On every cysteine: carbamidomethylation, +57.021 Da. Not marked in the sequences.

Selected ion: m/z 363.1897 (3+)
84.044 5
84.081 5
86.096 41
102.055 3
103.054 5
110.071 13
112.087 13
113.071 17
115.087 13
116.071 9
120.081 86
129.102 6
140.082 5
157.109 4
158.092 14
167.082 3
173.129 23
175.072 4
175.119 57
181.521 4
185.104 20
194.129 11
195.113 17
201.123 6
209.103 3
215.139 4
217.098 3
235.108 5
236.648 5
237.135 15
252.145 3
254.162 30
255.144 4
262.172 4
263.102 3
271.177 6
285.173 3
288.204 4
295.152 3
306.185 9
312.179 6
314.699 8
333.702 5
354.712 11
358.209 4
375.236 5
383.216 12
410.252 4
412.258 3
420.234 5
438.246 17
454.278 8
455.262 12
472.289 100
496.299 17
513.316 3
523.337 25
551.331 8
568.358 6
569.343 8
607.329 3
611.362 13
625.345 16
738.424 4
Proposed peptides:
* FDSLEIAHR	99%
Monoisotopic mass: 1086.5458 Da
Share of listed intensity explained: 39%
Bonds covered: 7 of 8
Neutral mass: 1086.547 Da
Stretches of unproven order: F1-D2
What each peak is:
y1: 175.119
y2: 312.179
y3: 383.216
y4: 496.299
y5: 625.345
y6: 738.424
b2: 263.102
y1-H2O: 157.109
y1-NH3: 158.092
y2-NH3: 295.152
y5-H2O: 607.329
a2: 235.108
immonium E-H2O: 84.044
immonium L/I: 86.096
immonium E: 102.055
immonium H: 110.071
immonium R-NH3: 112.087
immonium F: 120.081

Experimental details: Taxon: Toxoplasma gondii ME49. Sample conditions: strain: ME49; extract: in-gel tryptic digest. The proteins had been digested by trypsin. Instrument of acquisition: Orbitrap Eclipse.